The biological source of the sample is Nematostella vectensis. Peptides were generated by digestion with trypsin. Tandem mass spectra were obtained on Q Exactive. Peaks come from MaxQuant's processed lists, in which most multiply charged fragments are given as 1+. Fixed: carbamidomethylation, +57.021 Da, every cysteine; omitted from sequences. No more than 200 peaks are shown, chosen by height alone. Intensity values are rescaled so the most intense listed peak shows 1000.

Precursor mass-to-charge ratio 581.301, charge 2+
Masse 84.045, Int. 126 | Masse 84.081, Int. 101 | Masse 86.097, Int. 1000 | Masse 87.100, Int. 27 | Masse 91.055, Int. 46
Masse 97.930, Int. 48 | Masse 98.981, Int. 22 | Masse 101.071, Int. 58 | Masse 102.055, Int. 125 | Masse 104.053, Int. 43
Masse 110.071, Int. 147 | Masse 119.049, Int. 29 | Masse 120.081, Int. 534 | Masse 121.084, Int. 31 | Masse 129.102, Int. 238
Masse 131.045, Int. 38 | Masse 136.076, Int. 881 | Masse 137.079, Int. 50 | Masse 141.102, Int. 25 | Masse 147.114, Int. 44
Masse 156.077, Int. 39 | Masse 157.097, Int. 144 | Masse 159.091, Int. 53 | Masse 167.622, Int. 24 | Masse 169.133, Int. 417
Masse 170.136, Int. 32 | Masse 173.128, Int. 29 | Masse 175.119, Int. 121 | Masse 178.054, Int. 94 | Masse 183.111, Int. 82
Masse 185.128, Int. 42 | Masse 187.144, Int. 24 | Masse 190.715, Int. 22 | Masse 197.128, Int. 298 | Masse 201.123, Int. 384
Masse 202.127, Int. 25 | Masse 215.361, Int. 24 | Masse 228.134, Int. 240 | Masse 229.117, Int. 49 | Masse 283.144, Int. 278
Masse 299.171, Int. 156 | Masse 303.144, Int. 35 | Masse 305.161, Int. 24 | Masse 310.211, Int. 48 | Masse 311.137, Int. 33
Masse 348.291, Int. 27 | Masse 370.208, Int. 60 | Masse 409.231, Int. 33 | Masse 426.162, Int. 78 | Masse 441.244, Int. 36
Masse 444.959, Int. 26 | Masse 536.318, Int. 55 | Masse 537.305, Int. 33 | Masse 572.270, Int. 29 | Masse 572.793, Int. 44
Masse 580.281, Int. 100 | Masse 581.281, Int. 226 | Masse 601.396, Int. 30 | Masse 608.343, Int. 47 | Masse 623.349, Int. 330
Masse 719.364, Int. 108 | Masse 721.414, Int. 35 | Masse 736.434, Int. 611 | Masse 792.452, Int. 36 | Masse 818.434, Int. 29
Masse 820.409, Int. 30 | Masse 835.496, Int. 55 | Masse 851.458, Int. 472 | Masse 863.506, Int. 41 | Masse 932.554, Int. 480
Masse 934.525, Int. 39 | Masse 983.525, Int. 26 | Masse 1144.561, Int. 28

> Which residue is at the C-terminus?
Arginine, R.

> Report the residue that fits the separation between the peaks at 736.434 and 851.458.
Taking the difference yields 115.024, in agreement with aspartate (D), residue mass 115.027.

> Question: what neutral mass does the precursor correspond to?
1160.587 Da, found by subtracting 1.00728 from the m/z and multiplying the difference by 2.

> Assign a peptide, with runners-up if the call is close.
YFDISTLFR [99%]

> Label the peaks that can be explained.
175.119: y1, 536.318: y4, 623.349: y5, 736.434: y6, 851.458: y7, 311.137: b2, 426.162: b3, 305.161: y2-NH3, 283.144: a2, 572.793: prec-NH3^2+, 173.128: internal IS-CO, 183.111: internal IS-H2O, 201.123: internal IS, 229.117: internal DI, 86.097: Imm-L/I, 120.081: Imm-F, 136.076: Imm-Y, 87.100: Imm-L/I isotope, 121.084: Imm-F isotope, 137.079: Imm-Y isotope, 202.127: internal IS isotope